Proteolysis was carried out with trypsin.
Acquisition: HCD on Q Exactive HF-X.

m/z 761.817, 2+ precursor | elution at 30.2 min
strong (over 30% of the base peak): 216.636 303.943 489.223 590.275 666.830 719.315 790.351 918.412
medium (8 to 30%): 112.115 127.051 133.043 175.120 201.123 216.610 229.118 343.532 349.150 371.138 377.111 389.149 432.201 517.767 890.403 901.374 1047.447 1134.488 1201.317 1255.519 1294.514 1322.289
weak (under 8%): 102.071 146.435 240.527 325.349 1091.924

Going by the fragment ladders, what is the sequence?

The neutral mass of the precursor (m/z 761.817, 2+) is 1521.619 Da.

The y ions, taken from the C-terminus, build up from water plus a proton (19.018):
y1 175.120: +156.102 = R
y3 432.201: +257.081 = a gap, perhaps C(+57.02) + P
y4 489.223: +57.022 = G
y5 590.275: +101.052 = T
y6 719.315: +129.040 = E
y7 790.351: +71.036 = A
y8 918.412: +128.061 = Q
y9 1047.447: +129.035 = E
y10 1134.488: +87.041 = S
y11 1294.514: +160.026 = C(+57.02)
Interval from the last y ion to the full peptide (MH+): 228.11 = a gap, perhaps D + L/I, or E + V, or M + P

The b-ion series, read from the N-terminus, with a start of 1.007 (one proton):
b2 229.118: +228.111 = a gap, perhaps D + L/I, or E + V, or M + P
b3 389.149: +160.031 = C(+57.02)

The steps fix [gap 228.111]C[Carbamidomethyl]SEQAETG[gap 257.081]R, where a mass stands for residues that they leave open.

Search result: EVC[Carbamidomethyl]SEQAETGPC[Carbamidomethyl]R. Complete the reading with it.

228.111 Da is EV, whose residues add up to 228.111.
257.081 Da is PC[Carbamidomethyl], whose residues add up to 257.083.
Calculated mass 1521.619 Da; observed 1521.619 Da.

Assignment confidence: very high
Peak labels: 175.12: y1, 432.20: y3, 489.22: y4, 590.28: y5, 719.32: y6, 790.35: y7, 918.41: y8, 1047.45: y9, 1134.49: y10, 1294.51: y11, 229.12: b2, 389.15: b3, 901.37: y8-NH3, 371.14: b3-H2O, 201.12: a2, 377.11: internal C[Carbamidomethyl]SE, 133.04: imm(C(cam))